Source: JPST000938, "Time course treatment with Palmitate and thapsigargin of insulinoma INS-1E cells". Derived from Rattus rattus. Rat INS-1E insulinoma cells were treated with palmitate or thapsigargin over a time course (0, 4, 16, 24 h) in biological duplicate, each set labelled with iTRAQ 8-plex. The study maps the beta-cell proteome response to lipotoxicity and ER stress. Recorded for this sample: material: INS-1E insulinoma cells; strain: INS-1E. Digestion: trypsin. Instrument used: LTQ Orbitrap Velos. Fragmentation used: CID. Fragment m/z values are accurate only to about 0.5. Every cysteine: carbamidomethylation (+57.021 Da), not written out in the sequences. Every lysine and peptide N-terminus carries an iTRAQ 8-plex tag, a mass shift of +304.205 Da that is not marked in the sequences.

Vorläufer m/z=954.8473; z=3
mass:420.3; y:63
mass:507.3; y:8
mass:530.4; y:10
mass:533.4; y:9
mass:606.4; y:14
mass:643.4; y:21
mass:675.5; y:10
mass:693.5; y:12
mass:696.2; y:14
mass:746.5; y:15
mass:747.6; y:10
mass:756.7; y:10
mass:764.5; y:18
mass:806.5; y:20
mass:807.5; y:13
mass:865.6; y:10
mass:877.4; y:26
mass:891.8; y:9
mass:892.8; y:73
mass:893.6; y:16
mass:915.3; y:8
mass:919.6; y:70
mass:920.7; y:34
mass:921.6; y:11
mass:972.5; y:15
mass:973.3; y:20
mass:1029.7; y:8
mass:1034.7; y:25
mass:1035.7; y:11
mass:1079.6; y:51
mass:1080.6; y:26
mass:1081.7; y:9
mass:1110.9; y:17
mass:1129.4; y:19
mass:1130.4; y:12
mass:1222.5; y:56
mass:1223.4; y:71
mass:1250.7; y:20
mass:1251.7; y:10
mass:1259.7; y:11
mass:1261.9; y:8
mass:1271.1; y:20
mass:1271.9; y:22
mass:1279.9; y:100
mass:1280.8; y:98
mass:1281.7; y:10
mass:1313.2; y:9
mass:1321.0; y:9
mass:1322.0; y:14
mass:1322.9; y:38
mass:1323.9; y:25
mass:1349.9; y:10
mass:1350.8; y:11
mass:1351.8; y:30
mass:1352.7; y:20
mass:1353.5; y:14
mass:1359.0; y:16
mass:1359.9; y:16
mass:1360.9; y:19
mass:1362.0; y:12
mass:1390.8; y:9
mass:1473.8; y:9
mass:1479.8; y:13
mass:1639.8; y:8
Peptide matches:
#1 DSVSALSDKTSEDLYLQLNR | very high, 99%
Modified residues: only the fixed ones
Error: -1.1 ppm
Matched intensity: 51%
Cleavages seen: 14 of 19
Neutral mass: 2861.520 Da
Order not shown by the fragments: S7-D8, S11-E12, Q17-R20
Fragment matches: 420.3 (b1), 507.3 (b2), 530.4 (y4), 606.4 (b3), 643.4 (y5), 675.5 (b4-H2O), 693.5 (b4), 746.5 (b5-H2O), 756.7 (b9²⁺), 764.5 (b5), 806.5 (y6), 807.5 (y6 isotope), 877.4 (b6), 892.8 (y12²⁺), 915.3 (b12²⁺), 919.6 (y7), 920.7 (y7 isotope), 972.5 (b13²⁺), 1034.7 (y8), 1035.7 (y8 isotope), 1079.6 (b8), 1080.6 (b8 isotope), 1110.9 (b15²⁺), 1129.4 (y17²⁺), 1222.5 (y19²⁺), 1250.7 (y10), 1251.7 (y10 isotope), 1351.8 (y11), 1352.7 (y11 isotope)